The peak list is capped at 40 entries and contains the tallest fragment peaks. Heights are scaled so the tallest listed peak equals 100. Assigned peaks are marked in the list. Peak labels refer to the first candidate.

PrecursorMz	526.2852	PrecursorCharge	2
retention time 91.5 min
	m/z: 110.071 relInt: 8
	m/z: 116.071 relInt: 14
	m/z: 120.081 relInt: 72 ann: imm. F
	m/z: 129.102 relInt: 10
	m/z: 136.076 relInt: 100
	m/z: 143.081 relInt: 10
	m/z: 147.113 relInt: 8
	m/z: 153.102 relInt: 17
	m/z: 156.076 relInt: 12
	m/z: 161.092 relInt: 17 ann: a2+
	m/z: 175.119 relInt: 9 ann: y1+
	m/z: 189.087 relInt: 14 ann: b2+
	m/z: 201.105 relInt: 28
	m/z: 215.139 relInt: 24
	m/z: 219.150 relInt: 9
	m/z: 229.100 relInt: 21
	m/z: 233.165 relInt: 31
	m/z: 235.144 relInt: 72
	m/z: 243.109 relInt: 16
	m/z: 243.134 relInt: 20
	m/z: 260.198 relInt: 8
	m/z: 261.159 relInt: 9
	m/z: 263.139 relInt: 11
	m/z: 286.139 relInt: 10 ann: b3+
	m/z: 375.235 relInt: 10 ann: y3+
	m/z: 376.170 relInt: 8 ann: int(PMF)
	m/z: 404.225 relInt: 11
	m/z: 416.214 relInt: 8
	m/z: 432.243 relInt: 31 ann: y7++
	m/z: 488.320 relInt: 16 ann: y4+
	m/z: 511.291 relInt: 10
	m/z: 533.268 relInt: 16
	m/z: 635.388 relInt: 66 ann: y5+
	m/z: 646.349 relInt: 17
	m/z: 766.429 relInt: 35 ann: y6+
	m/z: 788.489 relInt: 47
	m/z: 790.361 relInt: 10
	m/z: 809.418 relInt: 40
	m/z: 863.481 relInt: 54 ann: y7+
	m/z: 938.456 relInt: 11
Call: STPMFLLSR
Match probability: 0.99
Modifications: none; Molecular formula: C47H78N12O13S; Theoretical neutral mass: 1050.5532 Da; Precursor mass error: +2.5 ppm; Intensity explained: 36%; Cleavages seen: 6 of 8; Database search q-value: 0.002; Observed mass: 1050.556 Da

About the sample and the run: Enzymatic digestion was performed using trypsin. Ions fragmented via HCD.